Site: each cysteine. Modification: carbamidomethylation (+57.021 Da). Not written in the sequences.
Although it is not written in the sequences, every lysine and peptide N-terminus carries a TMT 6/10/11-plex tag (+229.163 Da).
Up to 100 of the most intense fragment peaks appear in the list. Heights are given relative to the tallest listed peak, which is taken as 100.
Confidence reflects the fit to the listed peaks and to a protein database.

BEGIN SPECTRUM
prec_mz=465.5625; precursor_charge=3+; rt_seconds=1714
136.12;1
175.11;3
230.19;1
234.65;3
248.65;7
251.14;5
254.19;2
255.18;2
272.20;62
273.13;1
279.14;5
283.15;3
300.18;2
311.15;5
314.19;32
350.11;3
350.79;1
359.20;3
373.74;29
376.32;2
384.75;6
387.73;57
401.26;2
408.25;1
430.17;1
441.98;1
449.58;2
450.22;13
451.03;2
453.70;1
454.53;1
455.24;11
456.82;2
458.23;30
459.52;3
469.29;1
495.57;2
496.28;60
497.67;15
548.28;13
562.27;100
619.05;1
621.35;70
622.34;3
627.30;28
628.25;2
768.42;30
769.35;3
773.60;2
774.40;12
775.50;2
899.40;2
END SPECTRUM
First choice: EHMFYGEPR [99%]
Molecular formula: C60[13C]4H92N15[15N]O17S | Theoretical neutral mass: 1393.6652 Da | Mass error: +0.4 ppm | Bonds covered: 8 of 8 | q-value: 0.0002 | Protein match: Melanoma-associated antigen 9 (MAGEA9, P43362)
Fragment matches:
175.11,y1+
248.65,b2++
272.20,y2+
311.15,y5++
314.19,b3++
359.20,b1+
384.75,y6++
387.73,b4++
450.22,y7++
458.23,y4+
459.52,parent-H2O+++
496.28,b2+
497.67,b6++
562.27,b7++
621.35,y5+
622.34,y5+ isotope
627.30,b3+
628.25,b3+ isotope
768.42,y6+
769.35,y6+ isotope
774.40,b4+
775.50,b4+ isotope
899.40,y7+

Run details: Source species: Homo sapiens. enzyme=trypsin. Acquired on Orbitrap Fusion Lumos with CID. The fragment scans are low resolution (about ±0.5 m/z).